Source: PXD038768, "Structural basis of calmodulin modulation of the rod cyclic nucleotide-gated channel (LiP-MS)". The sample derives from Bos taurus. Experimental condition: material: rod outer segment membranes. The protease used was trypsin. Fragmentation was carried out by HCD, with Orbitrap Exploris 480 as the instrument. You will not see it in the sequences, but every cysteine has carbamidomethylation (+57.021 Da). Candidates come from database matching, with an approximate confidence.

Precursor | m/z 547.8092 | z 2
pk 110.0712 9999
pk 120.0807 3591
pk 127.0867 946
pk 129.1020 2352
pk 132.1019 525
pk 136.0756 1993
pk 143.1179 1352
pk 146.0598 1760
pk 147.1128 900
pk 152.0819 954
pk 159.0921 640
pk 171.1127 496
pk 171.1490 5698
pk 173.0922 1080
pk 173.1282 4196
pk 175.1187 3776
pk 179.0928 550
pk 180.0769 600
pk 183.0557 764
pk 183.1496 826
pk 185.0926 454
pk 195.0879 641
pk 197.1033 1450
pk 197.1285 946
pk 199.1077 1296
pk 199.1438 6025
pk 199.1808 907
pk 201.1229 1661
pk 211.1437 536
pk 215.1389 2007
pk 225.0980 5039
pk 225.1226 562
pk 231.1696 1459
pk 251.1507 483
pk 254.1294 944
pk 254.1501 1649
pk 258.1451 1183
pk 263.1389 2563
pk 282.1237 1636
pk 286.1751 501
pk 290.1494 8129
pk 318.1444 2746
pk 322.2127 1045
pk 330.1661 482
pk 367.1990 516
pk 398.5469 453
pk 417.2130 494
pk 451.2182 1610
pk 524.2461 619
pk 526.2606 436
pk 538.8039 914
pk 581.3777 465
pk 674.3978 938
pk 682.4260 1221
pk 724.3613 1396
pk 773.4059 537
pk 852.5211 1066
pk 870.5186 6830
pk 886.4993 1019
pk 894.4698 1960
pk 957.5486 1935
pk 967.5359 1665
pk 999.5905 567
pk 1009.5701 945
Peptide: HSPVSWLIR
Confidence: confident, 98%
Competing matches: none found
Modifications: none; Mass error: +0.5 ppm; Share of listed intensity explained: 28%; Backbone bonds with an ion: 4 of 8; From protein: N-acylethanolamine-hydrolyzing acid amidase (NAAA, A0AAA9TFI7); Protein positions: 213-221; Residues whose order the peaks leave open: P3-V4, S5-I8
What each peak is: 110.0712 -> imm(H) | 870.5186 -> y7 | 225.0980 -> b2 | 175.1187 -> y1 | 957.5486 -> y8 | 197.1033 -> a2 | 674.3978 -> y5 | 538.8039 -> parent-H2O^2 | 159.0921 -> imm(W)